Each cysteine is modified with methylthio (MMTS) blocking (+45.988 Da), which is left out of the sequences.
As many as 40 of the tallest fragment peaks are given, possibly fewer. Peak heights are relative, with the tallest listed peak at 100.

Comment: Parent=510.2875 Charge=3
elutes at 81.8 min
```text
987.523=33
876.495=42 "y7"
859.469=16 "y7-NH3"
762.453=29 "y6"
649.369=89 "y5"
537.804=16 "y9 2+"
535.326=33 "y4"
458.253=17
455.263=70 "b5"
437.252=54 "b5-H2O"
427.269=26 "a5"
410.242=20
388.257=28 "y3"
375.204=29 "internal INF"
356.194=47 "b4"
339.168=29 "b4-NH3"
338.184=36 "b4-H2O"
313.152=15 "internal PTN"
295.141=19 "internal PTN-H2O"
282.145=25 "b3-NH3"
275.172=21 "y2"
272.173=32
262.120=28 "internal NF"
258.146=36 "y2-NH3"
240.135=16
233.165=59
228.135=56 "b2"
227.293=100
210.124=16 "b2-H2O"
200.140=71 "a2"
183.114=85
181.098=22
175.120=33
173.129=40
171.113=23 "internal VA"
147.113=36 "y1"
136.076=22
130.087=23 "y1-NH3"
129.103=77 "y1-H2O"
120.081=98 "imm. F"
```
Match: QVAGVPTNINFLQK (prob. 99%)
Mods: none
Formula: C69H113N19O20
Theoretical neutral mass: 1527.8409 Da
Precursor mass error: -0.2 ppm
Backbone bonds with an ion: 10 of 13
Precursor neutral mass: 1527.841 Da
Peptide ends: one end was not made by the enzyme
Order taken from the database: Q1-V2, A3-G4, P6-T7

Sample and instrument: Species: Arabidopsis thaliana. The protease here was trypsin. Acquired on Orbitrap Exploris 480 with HCD.